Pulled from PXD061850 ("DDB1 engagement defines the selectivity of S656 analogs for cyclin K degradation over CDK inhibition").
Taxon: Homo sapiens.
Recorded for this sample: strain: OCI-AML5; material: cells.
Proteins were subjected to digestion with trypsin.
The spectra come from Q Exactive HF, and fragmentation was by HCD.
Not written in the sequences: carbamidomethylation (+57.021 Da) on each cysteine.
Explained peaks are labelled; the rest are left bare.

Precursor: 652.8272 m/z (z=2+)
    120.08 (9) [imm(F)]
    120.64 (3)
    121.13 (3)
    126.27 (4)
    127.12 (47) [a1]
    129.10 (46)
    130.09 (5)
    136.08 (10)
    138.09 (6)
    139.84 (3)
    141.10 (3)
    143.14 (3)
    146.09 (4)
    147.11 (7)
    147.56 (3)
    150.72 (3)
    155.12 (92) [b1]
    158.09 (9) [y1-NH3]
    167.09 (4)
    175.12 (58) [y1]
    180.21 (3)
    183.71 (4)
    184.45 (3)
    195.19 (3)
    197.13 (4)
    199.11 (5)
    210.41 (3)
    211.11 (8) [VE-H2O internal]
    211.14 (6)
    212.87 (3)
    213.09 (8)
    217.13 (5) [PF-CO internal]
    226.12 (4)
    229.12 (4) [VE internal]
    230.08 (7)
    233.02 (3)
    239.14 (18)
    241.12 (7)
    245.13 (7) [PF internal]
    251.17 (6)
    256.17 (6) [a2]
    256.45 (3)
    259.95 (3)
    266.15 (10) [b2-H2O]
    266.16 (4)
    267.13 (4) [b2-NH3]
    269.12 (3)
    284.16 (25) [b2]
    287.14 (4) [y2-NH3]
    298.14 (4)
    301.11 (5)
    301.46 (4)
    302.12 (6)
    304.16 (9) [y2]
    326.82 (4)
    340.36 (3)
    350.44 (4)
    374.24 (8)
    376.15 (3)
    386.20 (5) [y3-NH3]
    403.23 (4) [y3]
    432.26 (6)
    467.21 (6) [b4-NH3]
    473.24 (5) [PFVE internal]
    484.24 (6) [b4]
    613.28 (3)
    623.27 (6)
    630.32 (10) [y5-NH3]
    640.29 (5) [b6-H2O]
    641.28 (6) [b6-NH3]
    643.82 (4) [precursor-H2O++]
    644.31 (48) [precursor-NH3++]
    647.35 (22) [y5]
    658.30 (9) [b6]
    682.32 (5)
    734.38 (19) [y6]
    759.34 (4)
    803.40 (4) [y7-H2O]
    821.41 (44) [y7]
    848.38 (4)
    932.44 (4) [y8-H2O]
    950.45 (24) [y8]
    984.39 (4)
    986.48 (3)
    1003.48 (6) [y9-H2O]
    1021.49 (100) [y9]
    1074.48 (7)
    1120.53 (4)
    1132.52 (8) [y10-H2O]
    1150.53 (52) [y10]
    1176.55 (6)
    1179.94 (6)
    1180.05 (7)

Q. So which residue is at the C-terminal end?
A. Arginine, R.

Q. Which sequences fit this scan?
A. [+26.0157]-KEAESSPFVER
P(correct): 90%
Close rivals: none found

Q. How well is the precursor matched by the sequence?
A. The calculated m/z comes out at 652.8277, for an error of -0.8 ppm.

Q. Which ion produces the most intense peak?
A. The signal at m/z 1021.49 is annotated y9: the last 9 residues (AESSPFVER), charge 1+.

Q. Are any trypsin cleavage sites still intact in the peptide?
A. missed=1; after K1.